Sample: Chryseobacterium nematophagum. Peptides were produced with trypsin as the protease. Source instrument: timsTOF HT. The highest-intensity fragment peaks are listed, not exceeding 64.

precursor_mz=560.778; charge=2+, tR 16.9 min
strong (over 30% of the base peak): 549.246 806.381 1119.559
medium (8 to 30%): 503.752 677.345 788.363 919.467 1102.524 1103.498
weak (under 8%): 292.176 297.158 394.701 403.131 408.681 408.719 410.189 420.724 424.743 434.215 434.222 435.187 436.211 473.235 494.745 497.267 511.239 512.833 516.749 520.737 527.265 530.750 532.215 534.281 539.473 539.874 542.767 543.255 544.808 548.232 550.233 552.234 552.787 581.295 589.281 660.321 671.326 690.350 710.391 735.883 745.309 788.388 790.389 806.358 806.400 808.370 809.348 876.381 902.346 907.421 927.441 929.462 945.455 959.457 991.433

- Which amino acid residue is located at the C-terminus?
  Arginine [R].

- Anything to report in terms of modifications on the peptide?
  Yes. The peptide carries the following: carbamidomethylation on C7.

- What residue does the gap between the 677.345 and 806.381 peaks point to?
  The gap amounts to 129.036; the matching residue is glutamate (E) at residue mass 129.043.

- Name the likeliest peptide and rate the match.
  NSIEKDC(+57.02)VR
Confidence in the match: 99%

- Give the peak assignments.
  b3-H2O (297.158), y3 (434.215), y8-H2O++ (494.745), y8++ (503.752), y4-NH3 (532.215), y4 (549.246), y5-NH3 (660.321), y5 (677.345), y6-H2O (788.363), y6 (806.381), y7 (919.467)

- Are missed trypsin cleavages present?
  1, namely after K5.

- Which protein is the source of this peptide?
  L-serine dehydratase (D1631_13620, A0A3M7TL35), residues 159 to 167.

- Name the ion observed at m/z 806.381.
  At m/z 806.381: y6, corresponding to the last 6 residues (EKDCVR), charge 1+.

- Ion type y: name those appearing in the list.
  y3, y4, y5, y6, y7 and y8.